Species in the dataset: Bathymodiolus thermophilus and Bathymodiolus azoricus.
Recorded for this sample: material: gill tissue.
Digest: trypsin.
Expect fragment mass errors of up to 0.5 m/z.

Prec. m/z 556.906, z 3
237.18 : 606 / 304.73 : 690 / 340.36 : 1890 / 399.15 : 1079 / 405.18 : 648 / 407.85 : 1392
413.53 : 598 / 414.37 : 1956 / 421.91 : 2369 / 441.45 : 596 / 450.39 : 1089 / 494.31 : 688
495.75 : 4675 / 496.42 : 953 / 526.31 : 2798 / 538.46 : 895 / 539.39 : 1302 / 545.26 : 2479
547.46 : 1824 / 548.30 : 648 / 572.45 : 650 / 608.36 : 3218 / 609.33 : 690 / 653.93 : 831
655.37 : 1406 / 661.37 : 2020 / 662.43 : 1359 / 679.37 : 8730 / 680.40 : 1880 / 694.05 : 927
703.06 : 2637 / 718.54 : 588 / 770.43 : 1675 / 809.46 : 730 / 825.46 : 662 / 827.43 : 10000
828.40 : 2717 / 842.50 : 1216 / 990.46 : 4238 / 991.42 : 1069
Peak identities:
* 237.18 = a2
* 304.73 = b5(2+)
* 340.36 = b6(2+)
* 405.18 = y7-H2O(2+)
* 414.37 = y7(2+)
* 421.91 = b7(2+)
* 441.45 = b8-H2O(2+)
* 450.39 = b8(2+)
* 494.31 = b4
* 495.75 = y8(2+)
* 526.31 = y4
* 572.45 = b10(2+)
* 608.36 = b5
* 609.33 = b5 iso1
* 653.93 = b11(2+)
* 655.37 = y5
* 661.37 = b6-H2O
* 679.37 = b6
* 680.40 = b6 iso1
* 694.05 = y12-H2O(2+)
* 703.06 = y12(2+)
* 718.54 = b12(2+)
* 770.43 = y6
* 809.46 = y7-H2O
* 825.46 = b7-NH3
* 827.43 = y7
* 828.40 = y7 iso1
* 842.50 = b7
* 990.46 = y8
* 991.42 = y8 iso1
ID: TYTQNAYGDEYESK [very high]
PTMs: none; Chemical formula: C72H101N17O29; Theoretical neutral mass: 1667.6951 Da; Measured neutral mass: 1667.696 Da; Residues whose order the peaks leave open: T1-Y2, T3-Q4, S13-K14